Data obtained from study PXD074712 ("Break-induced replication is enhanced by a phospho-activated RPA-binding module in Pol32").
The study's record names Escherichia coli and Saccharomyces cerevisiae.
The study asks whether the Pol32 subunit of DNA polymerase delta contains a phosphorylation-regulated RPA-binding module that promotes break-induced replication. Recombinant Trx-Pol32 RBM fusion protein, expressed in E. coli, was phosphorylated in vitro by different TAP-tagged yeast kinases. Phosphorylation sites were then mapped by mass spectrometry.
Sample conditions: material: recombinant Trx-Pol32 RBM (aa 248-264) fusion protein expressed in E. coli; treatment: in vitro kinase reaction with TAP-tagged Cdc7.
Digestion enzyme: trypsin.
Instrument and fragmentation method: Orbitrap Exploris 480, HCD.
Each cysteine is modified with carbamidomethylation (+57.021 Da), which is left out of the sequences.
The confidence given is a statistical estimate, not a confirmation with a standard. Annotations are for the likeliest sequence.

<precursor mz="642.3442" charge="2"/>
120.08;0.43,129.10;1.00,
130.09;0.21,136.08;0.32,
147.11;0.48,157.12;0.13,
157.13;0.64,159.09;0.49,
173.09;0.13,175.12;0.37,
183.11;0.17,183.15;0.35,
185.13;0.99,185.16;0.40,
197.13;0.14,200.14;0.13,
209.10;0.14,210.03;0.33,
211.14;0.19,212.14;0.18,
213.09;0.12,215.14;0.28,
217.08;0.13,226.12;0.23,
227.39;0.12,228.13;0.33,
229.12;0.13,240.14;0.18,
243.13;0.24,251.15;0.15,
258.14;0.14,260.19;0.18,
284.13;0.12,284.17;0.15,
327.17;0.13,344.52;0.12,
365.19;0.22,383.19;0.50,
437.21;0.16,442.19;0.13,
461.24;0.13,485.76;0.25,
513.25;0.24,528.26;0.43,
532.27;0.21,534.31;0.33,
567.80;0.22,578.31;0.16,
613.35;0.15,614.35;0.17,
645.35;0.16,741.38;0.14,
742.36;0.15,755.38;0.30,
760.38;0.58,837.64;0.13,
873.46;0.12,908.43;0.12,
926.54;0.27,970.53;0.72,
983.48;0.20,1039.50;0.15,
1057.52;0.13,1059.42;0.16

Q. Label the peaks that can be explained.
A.
y1-H2O 129.10
b2 185.13
y9 970.53
a2 157.13
y7 760.38
y1 147.11
y9++ 485.76
y1-NH3 130.09
y5 532.27
y6 645.35
y7-H2O 742.36
y2-NH3 258.14
y4 461.24
y8 873.46

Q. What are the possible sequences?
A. LAEPIN[Deamidated]LADAQK
Reliability: very high, 99%